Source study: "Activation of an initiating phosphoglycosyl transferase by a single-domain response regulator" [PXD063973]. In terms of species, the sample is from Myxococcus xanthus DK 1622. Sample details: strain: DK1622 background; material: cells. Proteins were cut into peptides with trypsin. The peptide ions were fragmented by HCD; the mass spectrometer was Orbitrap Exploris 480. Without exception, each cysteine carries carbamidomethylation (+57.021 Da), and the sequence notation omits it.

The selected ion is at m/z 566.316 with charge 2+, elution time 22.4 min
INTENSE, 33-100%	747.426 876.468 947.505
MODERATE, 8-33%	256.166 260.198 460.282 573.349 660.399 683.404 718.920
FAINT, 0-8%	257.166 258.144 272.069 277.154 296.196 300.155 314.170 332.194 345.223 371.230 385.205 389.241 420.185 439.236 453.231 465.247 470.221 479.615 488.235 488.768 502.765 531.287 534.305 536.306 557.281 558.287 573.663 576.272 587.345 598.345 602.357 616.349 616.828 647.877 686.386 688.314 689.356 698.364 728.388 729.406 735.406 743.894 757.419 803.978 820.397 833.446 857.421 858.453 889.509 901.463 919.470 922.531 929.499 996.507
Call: ALAESSLAELK - secure, 99%
Mods: none | Molecular formula: C49H86N12O18 | Calculated mass: 1130.6183 Da | Species: Myxococcus xanthus | Observed mass: 1130.617 Da
Fragment matches: 256.166 = b3, 260.198 = y2, 314.170 = internal LAE, 371.230 = y3-18, 385.205 = b4, 389.241 = y3, 460.282 = y4, 465.247 = y9-18^2, 660.399 = y6, 747.426 = y7, 858.453 = y8-18, 876.468 = y8, 929.499 = y9-18, 947.505 = y9